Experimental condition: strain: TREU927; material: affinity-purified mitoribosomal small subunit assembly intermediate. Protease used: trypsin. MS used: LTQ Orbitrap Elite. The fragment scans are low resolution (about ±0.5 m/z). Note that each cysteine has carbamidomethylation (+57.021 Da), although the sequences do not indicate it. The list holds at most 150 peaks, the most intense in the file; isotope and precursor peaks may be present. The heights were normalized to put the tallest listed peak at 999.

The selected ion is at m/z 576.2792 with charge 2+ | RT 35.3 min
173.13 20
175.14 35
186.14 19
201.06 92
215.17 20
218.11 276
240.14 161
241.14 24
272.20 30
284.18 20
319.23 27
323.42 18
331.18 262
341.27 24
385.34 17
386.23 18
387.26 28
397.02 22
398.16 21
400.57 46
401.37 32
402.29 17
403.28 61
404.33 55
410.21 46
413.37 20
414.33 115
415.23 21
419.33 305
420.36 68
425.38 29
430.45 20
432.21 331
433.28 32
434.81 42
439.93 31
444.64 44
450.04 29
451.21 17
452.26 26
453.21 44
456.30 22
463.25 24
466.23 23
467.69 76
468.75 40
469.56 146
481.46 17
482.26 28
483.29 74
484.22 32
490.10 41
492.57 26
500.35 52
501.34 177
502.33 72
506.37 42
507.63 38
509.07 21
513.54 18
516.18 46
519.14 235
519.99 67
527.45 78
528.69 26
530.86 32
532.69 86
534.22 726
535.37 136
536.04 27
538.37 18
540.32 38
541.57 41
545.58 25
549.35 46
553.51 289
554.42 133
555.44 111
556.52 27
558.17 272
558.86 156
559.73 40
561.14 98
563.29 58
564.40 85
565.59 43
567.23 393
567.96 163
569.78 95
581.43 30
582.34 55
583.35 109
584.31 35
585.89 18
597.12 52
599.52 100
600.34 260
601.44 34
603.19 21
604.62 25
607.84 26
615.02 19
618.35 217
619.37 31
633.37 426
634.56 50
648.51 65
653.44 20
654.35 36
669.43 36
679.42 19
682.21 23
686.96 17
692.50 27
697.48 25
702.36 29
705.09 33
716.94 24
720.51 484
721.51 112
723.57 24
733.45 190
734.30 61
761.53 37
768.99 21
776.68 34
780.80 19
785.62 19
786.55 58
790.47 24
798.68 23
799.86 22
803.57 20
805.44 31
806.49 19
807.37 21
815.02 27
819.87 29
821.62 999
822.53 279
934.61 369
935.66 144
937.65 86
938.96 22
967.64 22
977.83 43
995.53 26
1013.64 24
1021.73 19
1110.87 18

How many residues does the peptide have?
It has 10 residues.

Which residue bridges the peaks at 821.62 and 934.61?
The gap is 112.99, which matches leucine or isoleucine (L/I), residue mass 113.08.

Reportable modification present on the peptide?
Modifications to report: none.

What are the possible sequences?
GCITSVDPFR (confidence 99%)

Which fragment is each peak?
y1 (175.14); y3 (419.33); y4 (534.22); y5 (633.37); y6 (720.51); y7 (821.62); y8 (934.61); b2 (218.11); b3 (331.18); b4 (432.21); b5 (519.14); b6 (618.35); b7 (733.45); y6-H2O (702.36); b4-H2O (414.33); b5-H2O (501.34); b6-H2O (600.34); parent-H2O 2+ (567.23); b4-H2O isotope (415.23); y3 isotope (420.36); b4 isotope (433.28); b5-H2O isotope (502.33); b5 isotope (519.99); y4 isotope (535.37); b6-H2O isotope (601.44); b6 isotope (619.37); y5 isotope (634.56); y6 isotope (721.51); b7 isotope (734.30); y7 isotope (822.53); y8 isotope (935.66)